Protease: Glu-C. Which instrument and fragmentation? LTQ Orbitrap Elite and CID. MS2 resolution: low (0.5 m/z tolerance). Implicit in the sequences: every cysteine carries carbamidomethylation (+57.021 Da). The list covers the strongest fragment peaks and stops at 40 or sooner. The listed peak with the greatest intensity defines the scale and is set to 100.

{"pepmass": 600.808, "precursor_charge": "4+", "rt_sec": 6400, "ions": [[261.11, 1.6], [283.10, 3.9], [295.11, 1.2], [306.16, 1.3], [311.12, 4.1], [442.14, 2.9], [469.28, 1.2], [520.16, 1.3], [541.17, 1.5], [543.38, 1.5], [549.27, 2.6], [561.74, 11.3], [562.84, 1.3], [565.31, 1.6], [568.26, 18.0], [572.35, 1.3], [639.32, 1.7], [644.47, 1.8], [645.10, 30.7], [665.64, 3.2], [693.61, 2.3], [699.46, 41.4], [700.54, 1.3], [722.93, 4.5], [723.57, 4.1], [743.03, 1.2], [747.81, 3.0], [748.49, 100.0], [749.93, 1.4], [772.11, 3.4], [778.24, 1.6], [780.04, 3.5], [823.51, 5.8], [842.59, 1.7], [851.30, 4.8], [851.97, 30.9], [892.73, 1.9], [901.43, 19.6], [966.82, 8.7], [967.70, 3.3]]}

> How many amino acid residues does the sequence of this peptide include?
It contains 22 residues.

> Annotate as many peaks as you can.
y4-H2O 442.14, y15+++ 549.27, y16+++ 568.26, y18+++ 645.10, y12++ 665.64, b6 or y19+++ 699.46, y13++ 722.93, y20+++ 748.49, y16++ 851.30, y17++ 901.43, y18++ 966.82

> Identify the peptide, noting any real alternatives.
1) SAFYMVGSIDDAVKKAEKIAQE: 99%

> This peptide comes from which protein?
ATP synthase subunit beta, mitochondrial (atp2, P22068), residues 501 to 522.

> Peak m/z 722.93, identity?
The ion at m/z 722.93 is y13++, corresponding to the last 13 residues (DDAVKKAEKIAQE), charge 2+.

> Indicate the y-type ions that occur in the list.
y12, y13, y15, y16, y17, y18 and y20.

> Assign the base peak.
m/z 748.49 is y20+++: the last 20 residues (FYMVGSIDDAVKKAEKIAQE), charge 3+.